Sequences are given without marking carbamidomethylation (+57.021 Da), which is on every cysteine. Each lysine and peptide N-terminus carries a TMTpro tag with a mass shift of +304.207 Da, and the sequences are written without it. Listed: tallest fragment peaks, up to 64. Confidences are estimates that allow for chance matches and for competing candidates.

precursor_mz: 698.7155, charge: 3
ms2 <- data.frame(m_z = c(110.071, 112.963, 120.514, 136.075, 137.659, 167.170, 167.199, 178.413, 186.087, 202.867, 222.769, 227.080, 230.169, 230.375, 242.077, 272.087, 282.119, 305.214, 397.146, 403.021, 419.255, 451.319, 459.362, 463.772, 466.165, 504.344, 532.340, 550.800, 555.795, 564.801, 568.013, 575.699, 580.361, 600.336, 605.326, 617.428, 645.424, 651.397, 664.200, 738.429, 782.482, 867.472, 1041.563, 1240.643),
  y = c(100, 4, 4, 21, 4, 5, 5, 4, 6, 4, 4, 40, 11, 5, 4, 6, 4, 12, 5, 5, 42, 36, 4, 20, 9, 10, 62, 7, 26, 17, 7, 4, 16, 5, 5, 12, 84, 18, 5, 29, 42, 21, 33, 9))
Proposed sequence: NIIHGSDSVESAEK, 99%
Precursor mass error: -0.2 ppm | Intensity explained: 76% | Backbone bonds with an ion: 12 of 13
Interpreted peaks: 451.319 [y1] | 580.361 [y2] | 651.397 [y3] | 738.429 [y4] | 867.472 [y5] | 419.255 [b1] | 532.340 [b2] | 645.424 [b3] | 782.482 [b4] | 463.772 [b6(2+)] | 1041.563 [b7] | 564.801 [b8(2+)] | 555.795 [b8-18(2+)] | 605.326 [b9-18(2+)] | 504.344 [a2] | 617.428 [a3] | 282.119 [internal-HGS] | 397.146 [internal-HGSD] | 110.071 [imm. H] | 305.214 [intact tag]

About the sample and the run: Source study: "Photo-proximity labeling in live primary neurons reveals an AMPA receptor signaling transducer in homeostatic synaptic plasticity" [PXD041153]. Organism(s): Rattus norvegicus. Recorded for this sample: material: primary neurons. Digested with trypsin. Data were collected on Orbitrap Exploris 480. Note that fragments of known charge are reported as if singly charged.